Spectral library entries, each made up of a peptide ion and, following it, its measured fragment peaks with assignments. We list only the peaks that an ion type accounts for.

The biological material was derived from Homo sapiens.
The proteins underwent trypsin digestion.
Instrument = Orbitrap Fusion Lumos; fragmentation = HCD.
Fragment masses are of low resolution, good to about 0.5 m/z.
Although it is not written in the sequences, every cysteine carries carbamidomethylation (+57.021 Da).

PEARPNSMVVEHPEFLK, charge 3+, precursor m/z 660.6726
129.06 (100) [y1-H2O+] | 147.18 (49) [y1+] | 227.14 (55) [b2+] | 376.76 (35) [b7++] |
433.46 (32) [b8-H2O++ or y11-H2O+++] | 442.15 (32) [b8++] | 633.38 (87) [y5+] | 674.55 (76) [b12++] |
752.37 (55) [b7+] | 753.38 (31) [b7+ isotope] | 770.48 (67) [y6+] | 861.15 (56) [b15++] |
866.40 (39) [b8-NH3+] | 877.69 (36) [y15++] | 883.47 (48) [b8+] | 899.49 (43) [y7+] |
917.62 (42) [b16++] | 982.46 (65) [b9+] | 983.57 (39) [b9+ isotope] | 998.65 (54) [y8+] |
1210.66 (71) [b11+] | 1211.58 (34) [b11+ isotope]
Probability: 99%